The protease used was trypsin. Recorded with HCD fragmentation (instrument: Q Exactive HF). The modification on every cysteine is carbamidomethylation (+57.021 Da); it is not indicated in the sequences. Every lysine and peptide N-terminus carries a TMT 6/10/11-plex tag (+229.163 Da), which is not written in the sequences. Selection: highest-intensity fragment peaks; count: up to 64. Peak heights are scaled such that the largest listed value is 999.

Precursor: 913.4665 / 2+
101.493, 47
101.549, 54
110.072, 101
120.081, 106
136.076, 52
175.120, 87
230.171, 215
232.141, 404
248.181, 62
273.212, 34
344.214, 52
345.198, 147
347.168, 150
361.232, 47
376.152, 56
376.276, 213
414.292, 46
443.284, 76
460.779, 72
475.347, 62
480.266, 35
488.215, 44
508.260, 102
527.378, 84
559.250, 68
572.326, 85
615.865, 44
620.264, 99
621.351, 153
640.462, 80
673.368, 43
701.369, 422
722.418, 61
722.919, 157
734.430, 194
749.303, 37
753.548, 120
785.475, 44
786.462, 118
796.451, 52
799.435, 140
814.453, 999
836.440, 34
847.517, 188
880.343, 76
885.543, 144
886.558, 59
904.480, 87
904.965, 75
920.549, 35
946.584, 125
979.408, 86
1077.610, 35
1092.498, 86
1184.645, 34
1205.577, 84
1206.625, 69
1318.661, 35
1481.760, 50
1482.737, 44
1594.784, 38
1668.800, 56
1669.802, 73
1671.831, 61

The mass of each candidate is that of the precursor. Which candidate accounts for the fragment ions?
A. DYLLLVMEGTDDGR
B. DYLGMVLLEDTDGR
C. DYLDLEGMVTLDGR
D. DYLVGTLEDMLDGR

DYLLLVMEGTDDGR, listed as A. Ion matches (b and y): 18 for A, 9 for B, 9 for C and 9 for D.

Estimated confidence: 99%
Peak assignments: y1 (175.120); y2 (232.141); y3 (347.168); y6 (620.264); y7 (749.303); y8 (880.343); y9 (979.408); y10 (1092.498); y11 (1205.577); y12 (1318.661); b1 (345.198); b2 (508.260); b3 (621.351); b4 (734.430); b5 (847.517); b6 (946.584); b7 (1077.610); b12 (1594.784); a2 (480.266); parent-NH3^2 (904.965); Imm-Y (136.076); cleaved tag (230.171)